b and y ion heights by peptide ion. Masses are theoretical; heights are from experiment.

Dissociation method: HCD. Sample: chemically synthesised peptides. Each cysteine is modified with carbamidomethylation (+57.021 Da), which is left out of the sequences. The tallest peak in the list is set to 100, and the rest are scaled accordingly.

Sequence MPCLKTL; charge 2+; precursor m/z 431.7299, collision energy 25
132.102 6 y1
229.101 4 b2
233.150 8 y2
317.683 5 y5++
361.245 6 y3
366.210 100 y6++
389.131 4 b3
474.329 5 y4
502.215 3 b4
630.310 5 b5
634.359 18 y5
731.412 47 y6

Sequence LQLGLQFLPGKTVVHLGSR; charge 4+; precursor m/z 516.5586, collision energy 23
242.150 27 b2
285.161 1 y5++
319.172 2 y3
355.234 5 b3
384.228 5 y11+++
384.230 5 y7++
412.255 1 b4
432.257 2 y4
434.754 1 y8++
470.945 1 y13+++
513.632 5 y14+++
525.340 1 b5
527.312 1 y10++
551.326 4 y15+++
569.315 2 y5
570.333 31 y16+++
575.838 30 y11++
582.354 1 b16+++
608.028 100 y17+++
632.380 3 y12++
650.714 5 y18+++
653.398 3 b6
705.914 6 y13++
769.944 3 y14++
800.466 4 b7
854.996 2 y16++
913.551 1 b8

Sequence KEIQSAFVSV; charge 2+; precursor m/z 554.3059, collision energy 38
118.086 42 y1
205.118 100 y2
258.145 8 b2
293.663 1 b5++
304.187 2 y3
329.182 6 b6++
371.229 8 b3
495.766 1 b9++
499.287 5 b4
586.320 9 b5
657.357 35 b6
804.425 33 b7
903.493 6 b8

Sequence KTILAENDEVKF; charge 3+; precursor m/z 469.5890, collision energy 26
166.086 48 y1
197.128 1 y3++
228.663 2 b4++
230.150 6 b2
261.650 1 y4++
264.181 6 b5++
294.181 58 y2
319.163 9 y5++
328.703 7 b6++
343.234 35 b3
376.185 19 y6++
385.724 3 b7++
393.250 50 y3
440.706 6 y7++
443.237 8 b8++
456.318 100 b4
476.225 8 y8++
507.759 4 b9++
522.292 35 y4
527.355 100 b5
532.767 5 y9++
621.340 2 b11++
637.319 49 y5
656.398 45 b6
751.362 45 y6
770.441 7 b7
880.405 9 y7
885.468 10 b8
951.442 3 y8
1014.510 7 b9
1113.579 10 b10

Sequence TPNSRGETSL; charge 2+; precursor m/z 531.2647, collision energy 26
132.102 10 y1
199.108 11 b2
219.134 23 y2
307.156 1 b6++
313.151 1 b3
320.182 6 y3
371.678 5 b7++
400.183 2 b4
422.201 12 b8++
432.215 5 y8++
449.224 1 y4
465.717 26 b9++
480.741 100 y9++
506.246 1 y5
556.284 4 b5
613.305 1 b6
662.347 3 y6
742.348 15 b7
749.379 9 y7
843.396 19 b8
863.422 29 y8
930.428 13 b9
960.474 8 y9

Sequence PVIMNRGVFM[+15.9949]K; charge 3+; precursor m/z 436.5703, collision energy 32
147.113 35 y1
197.128 52 b2
294.148 15 y2
310.213 6 b3
384.713 4 b7++
434.247 14 b8++
441.217 8 y3
499.749 29 y8++
507.781 5 b9++
555.296 2 b5
556.291 100 y9++
581.299 2 b10++
597.307 5 y5
605.825 50 y10++
867.451 8 y7
998.491 12 y8